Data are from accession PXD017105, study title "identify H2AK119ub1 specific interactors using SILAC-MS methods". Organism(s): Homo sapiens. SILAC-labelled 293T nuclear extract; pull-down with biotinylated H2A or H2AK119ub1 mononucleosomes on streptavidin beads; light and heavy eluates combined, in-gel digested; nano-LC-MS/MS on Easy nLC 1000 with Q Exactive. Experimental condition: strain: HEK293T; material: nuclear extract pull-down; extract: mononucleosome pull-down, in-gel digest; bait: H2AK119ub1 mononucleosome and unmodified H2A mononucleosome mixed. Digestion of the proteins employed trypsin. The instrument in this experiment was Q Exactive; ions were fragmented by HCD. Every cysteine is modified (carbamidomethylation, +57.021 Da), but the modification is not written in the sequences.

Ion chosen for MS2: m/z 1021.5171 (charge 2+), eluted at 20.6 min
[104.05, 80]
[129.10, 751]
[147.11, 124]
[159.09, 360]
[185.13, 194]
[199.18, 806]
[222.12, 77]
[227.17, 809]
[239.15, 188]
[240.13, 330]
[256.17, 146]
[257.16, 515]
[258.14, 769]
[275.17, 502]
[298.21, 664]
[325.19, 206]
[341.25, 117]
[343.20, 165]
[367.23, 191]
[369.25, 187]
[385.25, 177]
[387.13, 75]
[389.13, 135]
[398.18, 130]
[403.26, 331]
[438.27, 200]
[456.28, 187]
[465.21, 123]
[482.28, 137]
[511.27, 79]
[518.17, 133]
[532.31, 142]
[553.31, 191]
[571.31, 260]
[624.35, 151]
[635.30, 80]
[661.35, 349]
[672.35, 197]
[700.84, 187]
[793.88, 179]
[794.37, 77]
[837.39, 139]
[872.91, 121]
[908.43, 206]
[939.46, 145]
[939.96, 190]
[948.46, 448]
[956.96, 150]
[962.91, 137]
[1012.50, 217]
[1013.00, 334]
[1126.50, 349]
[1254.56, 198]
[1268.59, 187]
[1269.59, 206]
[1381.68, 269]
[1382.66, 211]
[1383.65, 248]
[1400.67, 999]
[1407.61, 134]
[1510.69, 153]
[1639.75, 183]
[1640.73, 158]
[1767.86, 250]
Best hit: ILAASWPQNREDEEKQK (99%)
Elemental formula: C88H140N26O30
Calculated mass: 2041.0229 Da
Precursor mass error: -1.6 ppm
Backbone bonds with an ion: 10 of 16
Species: Homo sapiens
Order not shown by the fragments: P7-D12
Assignments:
* 1400.67 = y11
* 227.17 = b2
* 199.18 = a2
* 258.14 = y2-NH3
* 129.10 = y1-H2O
* 298.21 = b3
* 257.16 = y2-H2O
* 275.17 = y2
* 948.46 = b16(2+)
* 159.09 = immonium W
* 661.35 = y5
* 1013.00 = precursor-NH3(2+)
* 403.26 = y3
* 1381.68 = b12
* 1767.86 = b15
* 1383.65 = y11-NH3
* 1382.66 = y11-H2O
* 908.43 = y15(2+)
* 438.27 = b5-H2O
* 185.13 = internal LA
* 939.96 = b16-NH3(2+)
* 456.28 = b5
* 700.84 = y11(2+)
* 369.25 = b4
* 1639.75 = b14
* 793.88 = y12(2+)
* 343.20 = internal LAAS
* 624.35 = b6-H2O
* 256.17 = internal LAA
* 939.46 = b16-H2O(2+)
* 532.31 = y4
* 837.39 = y13(2+)
* 147.11 = y1
* 872.91 = y14(2+)
* 341.25 = a4